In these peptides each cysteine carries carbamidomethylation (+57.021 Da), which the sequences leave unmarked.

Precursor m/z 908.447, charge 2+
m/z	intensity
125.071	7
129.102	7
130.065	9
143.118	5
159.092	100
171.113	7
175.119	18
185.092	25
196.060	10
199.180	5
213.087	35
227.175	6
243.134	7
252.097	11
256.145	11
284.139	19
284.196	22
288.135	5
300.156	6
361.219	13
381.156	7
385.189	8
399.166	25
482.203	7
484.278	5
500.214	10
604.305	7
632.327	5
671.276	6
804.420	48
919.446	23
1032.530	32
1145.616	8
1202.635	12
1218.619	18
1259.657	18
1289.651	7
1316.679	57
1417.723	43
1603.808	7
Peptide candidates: {"DPWTGGGILDSLNESVR": 0.99}
Molecular formula: C78H122N22O28
Calculated mass: 1814.8799 Da
Order taken from the database: D1-P2, S11-L12, N13-E14, S15-V16
Identified fragments: immonium W (159.092) | y13 (1316.679) | y7 (804.420) | y14 (1417.723) | b2 (213.087) | y9 (1032.530) | a2 (185.092) | b3 (399.166) | y8 (919.446) | internal GIL (284.196) | internal PW (284.139) | y12 (1259.657) | y1 (175.119) | y3 (361.219) | y11 (1202.635) | internal PW-CO (256.145) | b4 (500.214) | internal PWT (385.189) | y10 (1145.616) | internal GI (171.113) | y15 (1603.808) | b3-H2O (381.156) | y5 (604.305) | b4-H2O (482.203) | b7 (671.276) | internal IL (227.175) | internal GI-CO (143.118) | internal IL-CO (199.180) | internal WT (288.135)

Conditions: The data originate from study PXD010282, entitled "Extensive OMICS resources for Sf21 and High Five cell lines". Species in the dataset: Spodoptera frugiperda and Trichoplusia ni. The protease used was trypsin. The peak lists were processed by MaxQuant, which moves fragments of known charge to their 1+ m/z.